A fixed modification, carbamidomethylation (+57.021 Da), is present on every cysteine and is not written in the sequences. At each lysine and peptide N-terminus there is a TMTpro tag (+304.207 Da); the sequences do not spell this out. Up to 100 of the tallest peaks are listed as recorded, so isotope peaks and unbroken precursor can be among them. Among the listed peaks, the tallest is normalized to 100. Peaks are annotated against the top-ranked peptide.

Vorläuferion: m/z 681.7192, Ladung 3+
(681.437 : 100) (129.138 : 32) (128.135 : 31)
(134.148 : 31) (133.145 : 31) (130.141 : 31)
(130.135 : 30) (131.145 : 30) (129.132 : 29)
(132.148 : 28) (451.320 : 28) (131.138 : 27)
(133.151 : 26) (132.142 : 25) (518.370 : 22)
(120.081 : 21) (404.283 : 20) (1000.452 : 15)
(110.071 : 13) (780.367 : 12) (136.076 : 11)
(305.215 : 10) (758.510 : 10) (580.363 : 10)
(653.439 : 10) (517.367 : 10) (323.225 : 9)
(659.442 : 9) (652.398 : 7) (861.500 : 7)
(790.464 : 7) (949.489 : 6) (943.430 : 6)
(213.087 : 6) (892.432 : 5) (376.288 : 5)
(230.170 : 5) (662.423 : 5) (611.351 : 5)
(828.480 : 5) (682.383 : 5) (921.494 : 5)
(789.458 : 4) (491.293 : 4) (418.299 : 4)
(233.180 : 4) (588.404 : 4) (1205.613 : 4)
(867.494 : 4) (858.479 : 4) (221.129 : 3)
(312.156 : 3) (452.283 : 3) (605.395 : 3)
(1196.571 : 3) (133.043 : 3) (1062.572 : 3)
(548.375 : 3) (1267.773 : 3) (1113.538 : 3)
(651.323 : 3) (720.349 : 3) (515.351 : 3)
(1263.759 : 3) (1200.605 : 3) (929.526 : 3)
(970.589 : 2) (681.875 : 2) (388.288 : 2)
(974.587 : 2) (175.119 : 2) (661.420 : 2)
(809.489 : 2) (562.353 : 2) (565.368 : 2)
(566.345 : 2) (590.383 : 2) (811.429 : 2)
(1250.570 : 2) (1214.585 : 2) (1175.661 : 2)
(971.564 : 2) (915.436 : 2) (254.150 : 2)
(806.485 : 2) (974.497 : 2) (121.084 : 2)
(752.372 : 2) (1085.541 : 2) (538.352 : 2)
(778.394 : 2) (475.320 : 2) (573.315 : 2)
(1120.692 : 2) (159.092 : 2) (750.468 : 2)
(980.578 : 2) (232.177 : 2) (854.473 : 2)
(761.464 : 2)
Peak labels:
| m/z | ion |
|---|---|
| 451.320 | y1 +K |
| 611.351 | y2 +C |
| 811.429 | y4 +EA |
| 974.497 | y5 +Y |
| 418.299 | b1 +I |
| 475.320 | b2 +G |
| 588.404 | b3 +I |
| 659.442 | b4 +A |
| 758.510 | b5 +V |
| 970.589 | b7 +PD |
| 133.043 | C(cam) immonium |
| 136.076 | Y immonium |
| 305.215 | whole tag |
| 128.135 | reporter |
| 129.132 | reporter |
| 129.138 | reporter |
| 130.135 | reporter |
| 130.141 | reporter |
| 131.138 | reporter |
| 131.145 | reporter |
| 132.142 | reporter |
| 132.148 | reporter |
| 133.145 | reporter |
| 133.151 | reporter |
| 134.148 | reporter |
Call: IGIAVPDVYEACK
Confidence in the match: 99%
Modified residues: only the fixed ones
Molecular formula: C80[13C]14H153N17[15N]4O26S
Bonds covered: 10 of 12
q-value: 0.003
Protein's organism: Rattus norvegicus

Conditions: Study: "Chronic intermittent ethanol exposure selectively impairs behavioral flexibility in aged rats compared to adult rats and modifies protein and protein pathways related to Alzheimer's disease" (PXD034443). The biological source of the sample is Rattus norvegicus. Experimental condition: material: hippocampus; time: aged (70 weeks old at start); tmt mix: ethanol gavage and water gavage rats; fraction: 8. Enzymatic digestion was performed using trypsin. Instrument = Q Exactive HF.